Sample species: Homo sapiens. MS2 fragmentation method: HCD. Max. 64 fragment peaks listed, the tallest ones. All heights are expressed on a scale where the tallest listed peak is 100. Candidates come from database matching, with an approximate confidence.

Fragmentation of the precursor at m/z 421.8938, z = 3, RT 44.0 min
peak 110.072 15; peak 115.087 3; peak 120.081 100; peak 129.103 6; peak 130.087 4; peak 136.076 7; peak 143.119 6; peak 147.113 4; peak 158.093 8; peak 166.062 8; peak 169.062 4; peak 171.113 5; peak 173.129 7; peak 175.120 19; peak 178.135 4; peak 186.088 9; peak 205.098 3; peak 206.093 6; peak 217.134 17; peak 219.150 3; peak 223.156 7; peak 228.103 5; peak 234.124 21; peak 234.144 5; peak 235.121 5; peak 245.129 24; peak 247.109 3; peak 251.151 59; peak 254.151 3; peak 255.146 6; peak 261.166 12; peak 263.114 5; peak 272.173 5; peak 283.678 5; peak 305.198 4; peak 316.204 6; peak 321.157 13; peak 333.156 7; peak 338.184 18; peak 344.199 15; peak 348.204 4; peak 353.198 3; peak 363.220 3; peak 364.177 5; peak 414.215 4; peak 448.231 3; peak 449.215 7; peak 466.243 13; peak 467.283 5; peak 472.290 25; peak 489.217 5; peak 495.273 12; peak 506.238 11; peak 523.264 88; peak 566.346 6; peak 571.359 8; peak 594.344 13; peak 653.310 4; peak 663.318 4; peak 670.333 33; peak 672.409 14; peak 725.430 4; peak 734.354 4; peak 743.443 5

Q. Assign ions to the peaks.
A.
mz,ion
175.120,y1 +R
338.184,y2 +Y
466.243,y3 +Q
523.264,y4 +G
670.333,y5 +F
251.151,b2 +LH
348.204,b3 +P
495.273,b4 +F
594.344,b5 +V
158.093,y1-NH3
321.157,y2-NH3
448.231,y3-H2O
449.215,y3-NH3
506.238,y4-NH3
653.310,y5-NH3
223.156,a2
566.346,a5
186.088,int. GQ
205.098,int. FG
217.134,int. PF-CO
235.121,int. HP
245.129,int. PF
333.156,int. FGQ
344.199,int. PFV
110.072,imm H
120.081,imm F
136.076,imm Y

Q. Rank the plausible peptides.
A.
1. LHPFVFGQYR 99%

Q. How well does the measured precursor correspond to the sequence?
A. The m/z calculates to 421.8926, so the error is +2.8 ppm.